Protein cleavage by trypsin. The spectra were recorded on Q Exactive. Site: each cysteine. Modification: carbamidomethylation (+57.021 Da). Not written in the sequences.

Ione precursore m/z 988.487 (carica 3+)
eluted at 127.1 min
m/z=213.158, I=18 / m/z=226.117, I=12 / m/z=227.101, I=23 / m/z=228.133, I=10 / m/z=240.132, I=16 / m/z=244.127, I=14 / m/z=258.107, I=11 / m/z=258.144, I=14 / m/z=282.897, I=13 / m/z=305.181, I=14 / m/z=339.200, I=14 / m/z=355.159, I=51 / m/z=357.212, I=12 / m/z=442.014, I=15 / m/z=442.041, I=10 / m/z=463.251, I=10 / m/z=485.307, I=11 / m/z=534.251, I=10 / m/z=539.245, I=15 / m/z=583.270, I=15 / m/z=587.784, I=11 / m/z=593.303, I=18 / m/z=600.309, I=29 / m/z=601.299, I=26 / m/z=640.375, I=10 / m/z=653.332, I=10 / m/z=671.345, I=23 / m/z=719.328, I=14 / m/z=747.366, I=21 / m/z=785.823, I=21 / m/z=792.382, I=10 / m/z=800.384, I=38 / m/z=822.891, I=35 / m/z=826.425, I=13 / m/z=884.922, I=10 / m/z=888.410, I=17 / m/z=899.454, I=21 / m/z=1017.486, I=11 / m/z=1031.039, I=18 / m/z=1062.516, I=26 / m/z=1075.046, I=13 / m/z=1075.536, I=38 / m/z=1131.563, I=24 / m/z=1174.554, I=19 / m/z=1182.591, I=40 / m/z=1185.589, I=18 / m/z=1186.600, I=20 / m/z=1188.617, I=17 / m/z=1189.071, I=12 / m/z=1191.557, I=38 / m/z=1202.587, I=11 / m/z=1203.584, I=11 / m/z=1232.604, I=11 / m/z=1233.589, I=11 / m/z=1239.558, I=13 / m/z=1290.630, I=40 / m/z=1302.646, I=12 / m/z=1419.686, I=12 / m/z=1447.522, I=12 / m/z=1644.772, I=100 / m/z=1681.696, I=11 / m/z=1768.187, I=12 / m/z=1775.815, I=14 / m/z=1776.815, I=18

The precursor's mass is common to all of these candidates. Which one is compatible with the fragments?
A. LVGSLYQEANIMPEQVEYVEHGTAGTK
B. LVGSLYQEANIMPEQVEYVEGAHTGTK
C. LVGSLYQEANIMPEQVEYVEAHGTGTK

C, which is LVGSLYQEANIMPEQVEYVEAHGTGTK. Series b and y, matched ions: 15 for A, 15 for B and 17 for C.

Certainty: 0.99
Ion assignments: 305.18 y3, 463.25 y5, 600.31 y6, 671.35 y7, 800.38 y8, 899.45 y9, 1062.52 y10, 1191.56 y11, 1290.63 y12, 1644.77 y15, 822.89 y15 2+, 1775.82 y16, 888.41 y16 2+, 213.16 b2, 357.21 b4, 1075.54 b10, 1188.62 b11, 653.33 y7-H2O, 339.20 b4-H2O, 226.12 internal VGS-H2O, 227.10 internal PE, 228.13 internal NI, 240.13 internal GSL-H2O, 244.13 internal VGS, 258.11 internal QE, 258.14 internal GSL, 355.16 internal PEQ, 534.25 internal LYQE, 583.27 internal PEQVE, 1776.82 y16 isotope